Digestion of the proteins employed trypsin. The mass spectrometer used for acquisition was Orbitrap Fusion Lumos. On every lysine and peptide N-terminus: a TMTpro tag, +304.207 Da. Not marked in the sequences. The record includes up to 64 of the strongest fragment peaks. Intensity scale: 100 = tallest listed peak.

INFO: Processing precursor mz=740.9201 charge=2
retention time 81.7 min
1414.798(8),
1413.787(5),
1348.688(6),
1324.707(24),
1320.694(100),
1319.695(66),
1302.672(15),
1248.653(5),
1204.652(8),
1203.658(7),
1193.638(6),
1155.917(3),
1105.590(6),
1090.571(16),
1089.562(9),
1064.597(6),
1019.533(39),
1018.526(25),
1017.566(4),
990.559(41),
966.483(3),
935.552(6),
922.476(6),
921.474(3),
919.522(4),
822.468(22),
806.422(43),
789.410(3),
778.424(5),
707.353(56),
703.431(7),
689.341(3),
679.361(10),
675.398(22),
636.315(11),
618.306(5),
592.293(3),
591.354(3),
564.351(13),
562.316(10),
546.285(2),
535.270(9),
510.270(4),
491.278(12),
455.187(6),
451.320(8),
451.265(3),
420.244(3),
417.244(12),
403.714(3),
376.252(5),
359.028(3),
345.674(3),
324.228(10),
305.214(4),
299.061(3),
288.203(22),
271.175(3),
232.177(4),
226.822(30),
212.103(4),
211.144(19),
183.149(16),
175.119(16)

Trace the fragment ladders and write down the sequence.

For the precursor at m/z 740.9201 in charge state 2+, the neutral mass is 1479.826 Da.

The y ions, taken from the C-terminus, build up from water plus a proton (19.018):
y1 175.119: +156.101 = R
y2 288.203: +113.084 = L/I
y3 417.244: +129.041 = E
y4 546.285: +129.041 = E
y? 919.522: +373.237 = residues not identified by this step
y? 990.559: +71.037 = A
y? 1105.590: +115.031 = D
The last y ion falls 375.24 short of MH+, which corresponds to A with the terminal +304.21

b ladder as read from the N-terminus, with a proton (1.007) as the base:
b1 376.252: +375.245 = A with the terminal +304.21
b2 491.278: +115.026 = D
b3 562.316: +71.038 = A
b4 675.398: +113.082 = L/I
b5 822.468: +147.070 = F
b6 935.552: +113.084 = L/I
b7 1064.597: +129.045 = E
b8 1193.638: +129.041 = E
The whole peptide (MH+ - H2O) lies 269.18 above the last b ion, matching a gap that may be L/I + R (this step gives no order)

Sequence matched: ADAIFIEELR (theoretical mass 1479.826 Da). The mass differences alone cannot distinguish L from I.

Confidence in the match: high
Peak identities:
y1 175.119
y2-NH3 271.175
y2 288.203
whole tag 305.214
b1 376.252
y3 417.244
y7-H2O++ 451.265
b2 491.278
y4 546.285
b3 562.316
b4 675.398
y6-NH3 789.410
b5 822.468
y7 919.522
b6 935.552
y8 990.559
b7 1064.597
y9 1105.590
b8 1193.638
Probable co-eluting peptide: DDTAVPLLAPNQDIYLR, charge 3, m/z 740.07; its peaks: b2 535.270, y4 564.351, b3 636.315, b4 707.353, b5 806.422, y7 921.474, y8 1018.526, y9 1089.562